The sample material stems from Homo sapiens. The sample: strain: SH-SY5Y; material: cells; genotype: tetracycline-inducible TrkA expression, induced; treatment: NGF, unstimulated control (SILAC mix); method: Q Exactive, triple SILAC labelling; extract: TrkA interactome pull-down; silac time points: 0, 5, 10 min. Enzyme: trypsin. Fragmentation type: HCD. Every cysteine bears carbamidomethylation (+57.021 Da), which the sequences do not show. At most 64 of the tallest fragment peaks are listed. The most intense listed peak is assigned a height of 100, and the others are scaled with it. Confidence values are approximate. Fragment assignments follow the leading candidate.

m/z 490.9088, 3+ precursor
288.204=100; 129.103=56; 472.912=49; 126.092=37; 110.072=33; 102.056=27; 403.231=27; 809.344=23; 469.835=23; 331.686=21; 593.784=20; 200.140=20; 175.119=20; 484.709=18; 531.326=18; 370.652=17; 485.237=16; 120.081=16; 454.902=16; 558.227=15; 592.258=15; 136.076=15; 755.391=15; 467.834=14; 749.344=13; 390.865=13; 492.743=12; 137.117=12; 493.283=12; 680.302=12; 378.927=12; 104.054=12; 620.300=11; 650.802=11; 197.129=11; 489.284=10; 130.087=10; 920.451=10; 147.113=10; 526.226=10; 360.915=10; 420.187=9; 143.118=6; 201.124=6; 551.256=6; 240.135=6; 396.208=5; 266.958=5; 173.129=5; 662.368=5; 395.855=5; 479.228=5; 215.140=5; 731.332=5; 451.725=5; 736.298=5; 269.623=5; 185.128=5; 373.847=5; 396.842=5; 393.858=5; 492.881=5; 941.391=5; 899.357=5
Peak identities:
175.119 → y1+ +R
288.204 → y2+ +L
403.231 → y3+ +D
531.326 → y4+ +K
662.368 → y5+ +M
331.686 → y5++
396.208 → y6++ +E
920.451 → y7+ +E
593.784 → y9++ +HE
650.802 → y10++ +N
551.256 → b4+
680.302 → b5+ +E
809.344 → b6+ +E
592.258 → b9++ +MKD
451.725 → y7-H2O++
526.226 → b8-NH3++
143.118 → a1+
102.056 → imm(E)
104.054 → imm(M)
110.072 → imm(H)
Best candidate: (ac)-KNHEEEMKDLR, probability 98%
Matched intensity: 41%
Protein: Keratin, type I cytoskeletal 10 (KRT10, P13645)
Residues: 285-295
Organism: Homo sapiens
Precursor neutral mass: 1469.705 Da